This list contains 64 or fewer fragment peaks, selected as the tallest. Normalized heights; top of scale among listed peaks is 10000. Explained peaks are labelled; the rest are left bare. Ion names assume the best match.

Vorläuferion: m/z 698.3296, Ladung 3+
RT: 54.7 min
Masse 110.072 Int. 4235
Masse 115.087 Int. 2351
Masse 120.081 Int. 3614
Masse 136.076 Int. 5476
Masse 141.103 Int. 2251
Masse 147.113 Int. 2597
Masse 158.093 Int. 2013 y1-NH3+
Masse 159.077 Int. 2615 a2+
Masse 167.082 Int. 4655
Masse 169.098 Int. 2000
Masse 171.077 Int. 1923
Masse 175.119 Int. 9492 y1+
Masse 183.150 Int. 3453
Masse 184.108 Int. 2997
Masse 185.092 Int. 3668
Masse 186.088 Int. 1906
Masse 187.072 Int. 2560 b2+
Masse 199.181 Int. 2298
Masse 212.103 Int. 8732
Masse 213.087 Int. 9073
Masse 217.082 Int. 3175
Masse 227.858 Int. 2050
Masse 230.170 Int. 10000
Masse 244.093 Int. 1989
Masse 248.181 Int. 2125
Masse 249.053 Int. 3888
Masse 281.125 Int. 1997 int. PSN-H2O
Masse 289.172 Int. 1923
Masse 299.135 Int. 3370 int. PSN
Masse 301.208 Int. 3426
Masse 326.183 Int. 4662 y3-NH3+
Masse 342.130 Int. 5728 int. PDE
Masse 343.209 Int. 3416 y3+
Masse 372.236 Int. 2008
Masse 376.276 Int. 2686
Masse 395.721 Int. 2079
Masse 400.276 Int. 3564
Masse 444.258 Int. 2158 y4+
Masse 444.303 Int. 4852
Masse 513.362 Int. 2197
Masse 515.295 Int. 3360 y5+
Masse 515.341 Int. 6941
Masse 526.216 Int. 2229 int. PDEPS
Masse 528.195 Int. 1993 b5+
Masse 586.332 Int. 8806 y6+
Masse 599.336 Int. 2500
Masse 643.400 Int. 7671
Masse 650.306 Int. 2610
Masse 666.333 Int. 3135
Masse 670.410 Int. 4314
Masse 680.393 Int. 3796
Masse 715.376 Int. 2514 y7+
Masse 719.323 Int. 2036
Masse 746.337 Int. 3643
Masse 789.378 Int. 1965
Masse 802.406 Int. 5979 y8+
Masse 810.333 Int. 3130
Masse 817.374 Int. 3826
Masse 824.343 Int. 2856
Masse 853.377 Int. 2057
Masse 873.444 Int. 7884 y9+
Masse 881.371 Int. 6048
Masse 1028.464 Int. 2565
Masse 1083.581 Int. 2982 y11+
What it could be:
1. ADPDEPSPSNPLASEAATPAR, confident
Mods: none; Formula: C87H137N25O35; Precursor mass error: -1.9 ppm; Intensity explained: 31%; Cleavages seen: 11 of 20; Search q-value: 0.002; Protein match: Aspartyl-tRNA synthetase, mitochondrial, isoform D (AspRS-m, M9PDL2); Protein positions: 1110-1130; Protein's organism: Drosophila melanogaster; Precursor neutral mass: 2091.967 Da; Residues the ladder does not order: A1-D2, P3-E5, P6-N10, P11-L12, P19-A20

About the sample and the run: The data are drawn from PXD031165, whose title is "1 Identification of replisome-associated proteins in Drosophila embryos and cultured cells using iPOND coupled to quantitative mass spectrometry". The biological source of the sample is Drosophila melanogaster. Digestion was done with trypsin. Fragmentation was carried out by HCD.